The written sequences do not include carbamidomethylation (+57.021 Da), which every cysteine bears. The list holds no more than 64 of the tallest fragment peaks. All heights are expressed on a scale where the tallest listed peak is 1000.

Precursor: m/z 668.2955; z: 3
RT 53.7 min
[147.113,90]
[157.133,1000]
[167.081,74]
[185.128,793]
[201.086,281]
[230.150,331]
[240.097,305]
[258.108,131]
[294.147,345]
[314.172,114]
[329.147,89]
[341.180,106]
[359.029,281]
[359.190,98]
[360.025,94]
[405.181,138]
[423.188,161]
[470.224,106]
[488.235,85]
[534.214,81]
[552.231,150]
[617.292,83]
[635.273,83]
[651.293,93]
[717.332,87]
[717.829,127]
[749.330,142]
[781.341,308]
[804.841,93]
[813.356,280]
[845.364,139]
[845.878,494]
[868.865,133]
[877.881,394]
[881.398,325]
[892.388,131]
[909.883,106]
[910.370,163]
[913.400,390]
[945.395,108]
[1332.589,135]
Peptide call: LAEQAERYDEM[Oxidation]VEEM[Oxidation]K (99%)
Formula: C82H131N21O33S2
Intensity explained: 75%
Backbone bonds with an ion: 9 of 15
Protein: 14-3-3-like protein (P52908)
Organism: Chlamydomonas reinhardtii
Neutral mass: 2001.865 Da
Fragment assignments:
y1	147.113
a2	157.133
b2	185.128
int. AE	201.086
y2-CH4SO	230.150
int. EQ-H2O	240.097
int. EQ	258.108
y2	294.147
b3	314.172
int. AEQ	329.147
y3-CH4SO	359.190
y3-H2O	405.181
y3	423.188
y4-CH4SO	488.235
y4-H2O	534.214
y4	552.231
y5	651.293
b12-H2O²⁺	717.332
b12-H2O²⁺+i	717.829
y12-CH4SO²⁺	749.330
y12²⁺	781.341
y13-CH4SO²⁺	813.356
y13²⁺	845.364
y14-CH4SO²⁺	877.881
y14²⁺	909.883
y7-NH3	910.370
y15-CH4SO²⁺	913.400
y15²⁺	945.395

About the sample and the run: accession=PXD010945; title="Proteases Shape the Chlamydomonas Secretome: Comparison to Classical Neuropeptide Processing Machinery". Organism of origin: Chlamydomonas reinhardtii. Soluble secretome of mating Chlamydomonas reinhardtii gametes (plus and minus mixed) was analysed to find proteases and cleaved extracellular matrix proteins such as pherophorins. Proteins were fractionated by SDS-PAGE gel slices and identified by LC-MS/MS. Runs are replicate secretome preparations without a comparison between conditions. Sample conditions: material: soluble secretome of mating gametes; extract: SDS-PAGE gel slice, tryptic digest. Enzymatic digestion was performed using trypsin. Acquisition was done on Orbitrap Fusion.